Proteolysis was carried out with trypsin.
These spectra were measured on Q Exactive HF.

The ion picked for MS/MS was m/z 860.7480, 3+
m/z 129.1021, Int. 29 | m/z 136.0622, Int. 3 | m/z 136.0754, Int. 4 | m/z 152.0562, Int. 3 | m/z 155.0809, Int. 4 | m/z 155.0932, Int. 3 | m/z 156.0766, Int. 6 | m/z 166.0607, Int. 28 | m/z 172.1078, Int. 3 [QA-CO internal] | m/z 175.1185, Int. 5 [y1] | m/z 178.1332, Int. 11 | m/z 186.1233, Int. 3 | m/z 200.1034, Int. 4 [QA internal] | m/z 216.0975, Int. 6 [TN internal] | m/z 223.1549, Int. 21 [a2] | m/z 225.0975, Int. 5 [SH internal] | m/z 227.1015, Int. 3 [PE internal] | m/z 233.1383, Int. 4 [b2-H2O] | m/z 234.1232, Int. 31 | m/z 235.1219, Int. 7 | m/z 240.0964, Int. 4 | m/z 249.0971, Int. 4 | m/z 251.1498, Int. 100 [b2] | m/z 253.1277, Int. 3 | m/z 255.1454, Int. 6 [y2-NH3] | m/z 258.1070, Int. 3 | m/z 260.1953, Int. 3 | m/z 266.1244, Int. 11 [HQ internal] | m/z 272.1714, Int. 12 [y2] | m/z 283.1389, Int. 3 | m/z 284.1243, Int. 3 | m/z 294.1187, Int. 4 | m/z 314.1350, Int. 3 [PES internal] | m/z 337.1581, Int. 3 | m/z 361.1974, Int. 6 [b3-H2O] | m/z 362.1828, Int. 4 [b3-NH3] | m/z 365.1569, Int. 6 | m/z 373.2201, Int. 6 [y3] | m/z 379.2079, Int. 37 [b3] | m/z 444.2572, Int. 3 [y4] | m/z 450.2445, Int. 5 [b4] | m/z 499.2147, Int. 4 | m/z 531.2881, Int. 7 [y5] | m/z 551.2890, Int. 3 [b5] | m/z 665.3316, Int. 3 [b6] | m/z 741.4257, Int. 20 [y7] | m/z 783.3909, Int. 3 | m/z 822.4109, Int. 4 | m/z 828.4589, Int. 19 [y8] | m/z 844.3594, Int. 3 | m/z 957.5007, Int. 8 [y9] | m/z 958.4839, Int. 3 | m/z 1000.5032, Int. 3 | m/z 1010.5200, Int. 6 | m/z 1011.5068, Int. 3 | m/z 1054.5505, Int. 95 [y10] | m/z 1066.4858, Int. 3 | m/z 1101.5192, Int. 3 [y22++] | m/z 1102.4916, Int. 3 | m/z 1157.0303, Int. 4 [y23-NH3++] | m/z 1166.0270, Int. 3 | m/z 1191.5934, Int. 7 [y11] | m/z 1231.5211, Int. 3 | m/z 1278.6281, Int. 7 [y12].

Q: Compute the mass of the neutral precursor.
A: (m/z − 1.00728) × 3 = 2579.222 Da.

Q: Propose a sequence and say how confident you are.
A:
#1 LHQATNTSSSSSTSHPESPLSATPR	0.99

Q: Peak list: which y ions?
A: y1, y2, y3, y4, y5, y7, y8, y9, y10, y11, y12 and y22.

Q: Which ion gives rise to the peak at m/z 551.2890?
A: The ion at m/z 551.2890 is b5, corresponding to the first 5 residues (LHQAT), charge 1+.